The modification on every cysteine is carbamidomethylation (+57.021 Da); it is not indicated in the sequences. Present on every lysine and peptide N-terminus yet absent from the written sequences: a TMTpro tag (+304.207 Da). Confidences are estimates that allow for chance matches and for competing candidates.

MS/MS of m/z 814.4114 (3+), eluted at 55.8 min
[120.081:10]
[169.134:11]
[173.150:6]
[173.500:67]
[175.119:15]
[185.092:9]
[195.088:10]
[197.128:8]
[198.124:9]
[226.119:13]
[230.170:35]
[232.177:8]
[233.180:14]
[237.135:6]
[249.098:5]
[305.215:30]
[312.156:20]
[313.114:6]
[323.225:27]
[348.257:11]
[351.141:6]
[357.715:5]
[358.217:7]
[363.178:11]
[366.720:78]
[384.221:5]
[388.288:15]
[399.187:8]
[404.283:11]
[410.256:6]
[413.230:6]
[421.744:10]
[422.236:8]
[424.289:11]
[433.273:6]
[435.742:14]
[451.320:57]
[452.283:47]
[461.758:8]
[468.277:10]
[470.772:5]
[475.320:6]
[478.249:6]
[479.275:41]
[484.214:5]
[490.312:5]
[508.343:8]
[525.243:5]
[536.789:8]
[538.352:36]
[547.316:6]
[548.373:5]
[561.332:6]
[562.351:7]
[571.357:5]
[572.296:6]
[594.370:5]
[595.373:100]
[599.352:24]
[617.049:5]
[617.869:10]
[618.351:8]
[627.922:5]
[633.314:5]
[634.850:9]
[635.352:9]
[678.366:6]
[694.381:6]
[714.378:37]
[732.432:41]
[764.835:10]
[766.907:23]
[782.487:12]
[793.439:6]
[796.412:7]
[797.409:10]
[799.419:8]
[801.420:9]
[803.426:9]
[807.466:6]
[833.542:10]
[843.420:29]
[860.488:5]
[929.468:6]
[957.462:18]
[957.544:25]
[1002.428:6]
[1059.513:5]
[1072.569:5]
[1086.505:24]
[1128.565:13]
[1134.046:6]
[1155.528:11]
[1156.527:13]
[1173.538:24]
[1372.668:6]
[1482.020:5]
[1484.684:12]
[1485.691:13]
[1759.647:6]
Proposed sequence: FFDENESPVDPQHGSK (prob. 0.99)
Modified residues: only the fixed ones
Chemical formula: C96[13C]14H163N23[15N]4O35
Monoisotopic mass: 2440.2156 Da
Explained intensity: 60%
Cleavages seen: 14 of 15
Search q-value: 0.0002
Assigned peaks:
immonium F	120.08
int. PV-CO	169.13
int. SP	185.09
int. HG	195.09
int. PV	197.13
int. PQ-CO	198.12
int. PQ	226.12
cleaved tag	305.22
int. PVD	312.16
y4-H2O 2+	357.72
int. PQH	363.18
y4 2+	366.72
int. SPVD	399.19
y5-H2O 2+	421.74
y5-NH3 2+	422.24
a1	424.29
y1	451.32
b1	452.28
y6 2+	479.28
y7 2+	536.79
y2	538.35
a2	571.36
y3	595.37
b2	599.35
y9 2+	634.85
y9 2+ 13C	635.35
y10 2+	678.37
b3	714.38
y4	732.43
b4	843.42
y5	860.49
a5	929.47
b5	957.46
y6	957.54
y7	1072.57
b6	1086.51
b7-H2O	1155.53
b7-H2O 13C	1156.53
b7	1173.54
b10	1484.68
b10 13C	1485.69

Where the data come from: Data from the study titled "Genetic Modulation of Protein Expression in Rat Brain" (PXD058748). The sample comes from Rattus norvegicus. Experimental condition: material: whole brain. The protein sample was treated with trypsin for digestion. MS/MS on Orbitrap Fusion, fragmentation by HCD.